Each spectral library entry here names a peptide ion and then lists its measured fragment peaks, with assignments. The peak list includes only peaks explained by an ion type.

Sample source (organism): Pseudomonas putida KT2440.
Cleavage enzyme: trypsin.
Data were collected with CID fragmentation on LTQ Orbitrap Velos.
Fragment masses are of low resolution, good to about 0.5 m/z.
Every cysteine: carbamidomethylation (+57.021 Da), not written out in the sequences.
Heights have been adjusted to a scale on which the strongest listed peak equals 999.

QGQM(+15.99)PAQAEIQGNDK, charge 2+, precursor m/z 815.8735
433.2 519 y4
444.1 616 b4-NH3
561.2 549 y5
586.1 300 y11^2
656.3 436 y6-H2O
659.2 659 y12^2
674.2 278 y6
874.1 668 y8
1002.3 511 y9
1170.3 999 y11
1171.4 448 y11 iso1
Probability: 0.98

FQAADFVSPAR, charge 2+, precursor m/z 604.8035
246.2 311 y2
276.2 638 b2
319.2 278 a3
347.3 387 b3
418.3 333 b4
430.2 652 y4
529.2 350 y5
533.4 552 b5
676.5 453 y6
791.4 383 y7
862.4 537 y8
863.5 319 y8 iso1
933.3 999 y9
Probability: 0.99

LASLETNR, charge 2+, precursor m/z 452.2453
157.0 141 y1-H2O or a2
185.1 290 b2
254.1 52 b3-H2O
272.2 134 b3
351.3 343 y6-H2O^2
360.2 99 y6^2
385.3 40 b4
390.2 379 y3
391.2 83 y3 iso1
496.2 52 b5-H2O
514.2 68 b5
519.2 644 y4
520.2 177 y4 iso1
632.2 190 y5
633.2 77 y5 iso1
719.2 999 y6
720.3 300 y6 iso1
772.4 28 y7-H2O
790.3 55 y7
Probability: 0.99

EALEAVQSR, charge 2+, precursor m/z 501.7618
175.1 39 y1
183.0 30 b2-H2O
201.1 75 b2
262.2 256 y2
296.2 334 b3-H2O
314.2 334 b3
372.3 31 y3-H2O
373.2 42 y3-NH3
390.3 908 y3
391.3 130 y3 iso1
401.8 176 y7^2
425.2 317 b4-H2O
426.3 68 b4-H2O iso1
443.2 94 b4
444.1 29 b4 iso1
471.2 54 y4-H2O
472.2 70 y4-NH3
514.2 56 b5
560.2 999 y5
561.2 264 y5 iso1
595.2 453 b6-H2O
596.2 118 b6-H2O iso1
613.3 89 b6
671.2 28 y6-H2O
689.2 458 y6
690.3 126 y6 iso1
741.2 40 b7
802.3 119 y7
803.3 49 y7 iso1
Probability: 0.99

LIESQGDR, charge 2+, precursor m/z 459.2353
175.0 55 y1
199.1 308 a2
227.2 334 b2
347.1 159 y3
475.1 40 y4
544.2 44 y5-H2O
562.2 311 y5
563.3 45 y5 iso1
571.2 51 b5
673.2 70 y6-H2O
691.2 999 y6
692.2 305 y6 iso1
743.3 34 b7
Probability: 0.99